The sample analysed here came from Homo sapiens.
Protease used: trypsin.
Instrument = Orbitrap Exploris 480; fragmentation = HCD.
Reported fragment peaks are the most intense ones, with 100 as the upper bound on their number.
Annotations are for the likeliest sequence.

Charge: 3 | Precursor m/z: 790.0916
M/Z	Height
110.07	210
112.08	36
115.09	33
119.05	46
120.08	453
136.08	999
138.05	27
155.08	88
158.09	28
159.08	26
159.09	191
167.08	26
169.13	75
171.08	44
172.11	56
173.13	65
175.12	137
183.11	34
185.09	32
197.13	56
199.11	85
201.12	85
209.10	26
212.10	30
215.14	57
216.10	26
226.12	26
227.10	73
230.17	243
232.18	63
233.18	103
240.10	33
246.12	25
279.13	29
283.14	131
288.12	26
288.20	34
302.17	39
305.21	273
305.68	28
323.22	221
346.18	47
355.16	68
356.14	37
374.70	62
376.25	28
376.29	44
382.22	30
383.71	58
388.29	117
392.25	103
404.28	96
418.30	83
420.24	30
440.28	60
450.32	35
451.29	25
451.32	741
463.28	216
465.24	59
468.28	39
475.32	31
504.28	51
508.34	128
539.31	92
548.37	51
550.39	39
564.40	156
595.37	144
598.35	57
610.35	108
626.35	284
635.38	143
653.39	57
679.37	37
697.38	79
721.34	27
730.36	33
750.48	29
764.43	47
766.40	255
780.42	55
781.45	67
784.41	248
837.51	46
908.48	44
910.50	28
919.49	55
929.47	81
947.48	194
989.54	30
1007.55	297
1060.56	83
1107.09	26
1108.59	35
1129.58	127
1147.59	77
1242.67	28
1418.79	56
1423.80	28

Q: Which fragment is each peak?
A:
136.08 immonium Y
451.32 y1
1007.55 y5
305.21 intact tag
766.40 b5-H2O
784.41 b5
947.48 b6
159.09 immonium W
635.38 y2-H2O
1129.58 b8-H2O
610.35 b3
539.31 b2
199.11 internal TP
201.12 internal LS
1060.56 b7
929.47 b6-H2O
697.38 b4
1147.59 b8
227.10 internal PE
355.16 internal PEQ
781.45 y3
173.13 internal LS-CO
440.28 a1
215.14 internal LT
653.39 y2
197.13 internal LT-H2O
919.49 a6
504.28 y5(2+)
764.43 y3-NH3
302.17 internal SLT
468.28 b1
679.37 b4-H2O
1108.59 y6
183.11 internal LS-H2O
989.54 y5-H2O
910.50 y4
1242.67 b9-H2O
159.08 internal AS

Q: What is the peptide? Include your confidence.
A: [TMTpro]-YAASSYLSLTPEQW[Oxidation]K[TMTpro] - 0.90

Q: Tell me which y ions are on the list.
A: y1, y2, y3, y4, y5 and y6.

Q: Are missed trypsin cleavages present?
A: Missed sites: 0.